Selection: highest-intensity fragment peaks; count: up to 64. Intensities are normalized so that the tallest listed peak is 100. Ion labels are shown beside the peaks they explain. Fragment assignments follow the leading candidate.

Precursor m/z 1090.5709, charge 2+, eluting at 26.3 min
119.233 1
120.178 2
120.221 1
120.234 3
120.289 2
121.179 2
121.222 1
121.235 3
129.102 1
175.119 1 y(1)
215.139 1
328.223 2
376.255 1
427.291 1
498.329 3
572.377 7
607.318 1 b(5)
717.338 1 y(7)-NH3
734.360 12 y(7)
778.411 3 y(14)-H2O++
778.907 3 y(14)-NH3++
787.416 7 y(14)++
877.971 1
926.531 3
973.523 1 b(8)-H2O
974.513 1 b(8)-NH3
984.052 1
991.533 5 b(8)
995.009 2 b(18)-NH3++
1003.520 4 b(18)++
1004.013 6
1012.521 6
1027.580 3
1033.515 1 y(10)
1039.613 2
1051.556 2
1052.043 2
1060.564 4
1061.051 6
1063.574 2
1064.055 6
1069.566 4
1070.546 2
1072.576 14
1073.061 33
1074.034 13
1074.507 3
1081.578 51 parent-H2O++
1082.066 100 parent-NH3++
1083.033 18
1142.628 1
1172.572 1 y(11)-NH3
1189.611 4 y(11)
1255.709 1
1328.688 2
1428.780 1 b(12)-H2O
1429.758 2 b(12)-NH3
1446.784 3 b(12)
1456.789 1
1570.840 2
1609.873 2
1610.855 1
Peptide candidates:
  QHLLDLRDRALDNMSGVAR: high
Mods: none
Molecular formula: C90H154N32O29S
Error: -0.4 ppm
Protein: Transcriptional regulator, TraR/DksA family (Amuc_0096, B2ULP7)
Residues: 64-82
Species: Akkermansia muciniphila
Measured neutral mass: 2179.127 Da

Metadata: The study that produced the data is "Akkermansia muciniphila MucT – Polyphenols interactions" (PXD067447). Sample species: Akkermansia muciniphila ATCC BAA-835. The sample: strain: MucT (ATCC BAA-835); material: cells; medium: basal medium; treatment: vehicle control; time: 21 h. Digestion enzyme: trypsin. Precursors were fragmented using HCD; instrument: Orbitrap Exploris 480.